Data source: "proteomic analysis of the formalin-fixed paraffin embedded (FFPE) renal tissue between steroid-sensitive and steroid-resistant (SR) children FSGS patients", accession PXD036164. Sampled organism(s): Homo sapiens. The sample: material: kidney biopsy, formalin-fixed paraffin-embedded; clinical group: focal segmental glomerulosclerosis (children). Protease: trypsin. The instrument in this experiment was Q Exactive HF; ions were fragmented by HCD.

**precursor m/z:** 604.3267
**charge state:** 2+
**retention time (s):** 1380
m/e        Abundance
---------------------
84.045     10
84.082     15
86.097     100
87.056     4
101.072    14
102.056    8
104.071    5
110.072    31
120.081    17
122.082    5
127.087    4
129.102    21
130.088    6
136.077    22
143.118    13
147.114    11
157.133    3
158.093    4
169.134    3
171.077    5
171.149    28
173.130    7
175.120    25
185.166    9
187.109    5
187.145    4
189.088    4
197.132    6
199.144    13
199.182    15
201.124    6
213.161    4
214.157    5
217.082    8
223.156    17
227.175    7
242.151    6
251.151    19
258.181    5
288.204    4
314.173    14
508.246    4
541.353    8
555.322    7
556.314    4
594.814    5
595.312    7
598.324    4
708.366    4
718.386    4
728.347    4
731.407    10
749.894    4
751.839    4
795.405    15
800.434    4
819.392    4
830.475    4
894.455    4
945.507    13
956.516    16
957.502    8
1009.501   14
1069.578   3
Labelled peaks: 175.12 y1+, 508.25 y4+, 708.37 y6+, 795.41 y7+, 894.46 y8+, 1009.50 y9+, 199.14 b2+, 314.17 b3+, 158.09 y1-NH3+, 731.41 y7-CH4SO+, 830.48 y8-CH4SO+, 945.51 y9-CH4SO+, 171.15 a2+, 595.31 parent-H2O++, 86.10 immonium L/I
Match: VVN[Deamidated]VSSIM[Oxidation]SVR [almost certain, 99%]
Mods: deamidation on N3 and oxidation on M8
Precursor error: +9.1 ppm
Explained intensity: 39%
Bonds covered: 6 of 10
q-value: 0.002
Observed mass: 1206.639 Da
Stretches of unproven order: S6-I7, M8-V10